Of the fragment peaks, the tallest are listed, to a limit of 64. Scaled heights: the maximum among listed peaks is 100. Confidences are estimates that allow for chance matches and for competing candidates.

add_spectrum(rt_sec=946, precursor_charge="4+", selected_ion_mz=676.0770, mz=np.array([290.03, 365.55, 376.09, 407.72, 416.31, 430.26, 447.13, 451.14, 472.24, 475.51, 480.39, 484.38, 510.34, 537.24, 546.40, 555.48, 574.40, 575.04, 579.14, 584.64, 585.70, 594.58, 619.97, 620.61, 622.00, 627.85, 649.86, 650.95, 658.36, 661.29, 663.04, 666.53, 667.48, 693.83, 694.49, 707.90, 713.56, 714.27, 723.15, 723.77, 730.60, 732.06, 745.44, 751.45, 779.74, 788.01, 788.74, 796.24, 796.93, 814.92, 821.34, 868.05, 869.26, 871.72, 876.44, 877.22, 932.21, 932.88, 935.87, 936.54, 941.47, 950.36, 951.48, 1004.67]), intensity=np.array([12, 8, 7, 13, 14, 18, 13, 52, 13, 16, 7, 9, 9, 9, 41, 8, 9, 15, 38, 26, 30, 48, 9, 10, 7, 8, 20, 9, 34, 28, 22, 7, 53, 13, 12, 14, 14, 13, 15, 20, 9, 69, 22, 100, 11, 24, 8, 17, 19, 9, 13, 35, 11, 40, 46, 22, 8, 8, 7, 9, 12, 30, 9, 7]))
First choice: (itraq8)-AAVDC(cam)EC(cam)EFQNLEHNEK(itraq8) (confidence 99%)
Formula: C99[13C]14H177N31[15N]2O39S2
Explained intensity: 42%
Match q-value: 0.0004
Protein's organism: Saccharomyces cerevisiae
Neutral mass: 2700.279 Da
Ion assignments: b1 376.09, y4 2+ 416.31, b2 447.13, y1 451.14, y6 2+ 537.24, b3 546.40, y7 2+ 594.58, y12 3+ 627.85, y8 2+ 658.36, b4 661.29, b9 2+ 693.83, y3 694.49, y9 2+ 732.06, y10 2+ 796.24, b11 2+ 814.92, b5 821.34, b12 2+ 871.72, y11 2+ 876.44, b13 2+ 935.87, b6 950.36, b6 13C 951.48, b14 2+ 1004.67

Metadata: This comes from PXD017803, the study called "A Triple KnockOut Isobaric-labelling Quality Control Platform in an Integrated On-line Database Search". Source species: Saccharomyces cerevisiae. Enzymatic digestion was performed using trypsin. Fragmentation type: CID. The fragment scans are low resolution (about ±0.5 m/z).